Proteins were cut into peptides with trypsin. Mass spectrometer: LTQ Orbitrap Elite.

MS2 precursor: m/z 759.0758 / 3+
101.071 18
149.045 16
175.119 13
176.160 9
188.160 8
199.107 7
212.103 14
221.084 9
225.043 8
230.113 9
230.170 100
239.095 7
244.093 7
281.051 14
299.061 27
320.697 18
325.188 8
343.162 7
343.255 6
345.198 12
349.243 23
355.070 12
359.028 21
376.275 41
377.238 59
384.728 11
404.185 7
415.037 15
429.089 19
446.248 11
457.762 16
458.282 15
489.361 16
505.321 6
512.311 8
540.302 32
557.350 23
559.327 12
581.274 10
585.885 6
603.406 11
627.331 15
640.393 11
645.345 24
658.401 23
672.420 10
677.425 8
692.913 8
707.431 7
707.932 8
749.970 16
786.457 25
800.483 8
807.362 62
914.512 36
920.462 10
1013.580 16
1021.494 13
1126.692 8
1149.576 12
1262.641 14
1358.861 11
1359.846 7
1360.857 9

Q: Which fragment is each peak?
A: Imm-Q at 101.071 | y1+ at 175.119 | whole tag at 230.170 | y6++ at 404.185 | b2+ at 458.282 | b3+ at 557.350 | y4+ at 581.274 | b4-H2O+ at 640.393 | b4+ at 658.401 | b5+ at 786.457 | y6+ at 807.362 | b6+ at 914.512 | y7+ at 920.462 | b7+ at 1013.580 | y8+ at 1021.494 | y10+ at 1262.641

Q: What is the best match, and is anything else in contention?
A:
1. [TMT6plex]-VEVTQQVLQTLPEENYR, 0.99

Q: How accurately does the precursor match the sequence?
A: The calculated m/z is 759.0759, so the error is -0.1 ppm.

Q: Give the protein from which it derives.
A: Rho GTPase activating protein 1 (Arhgap1, A0A0G2JYR5), residues 446 to 462.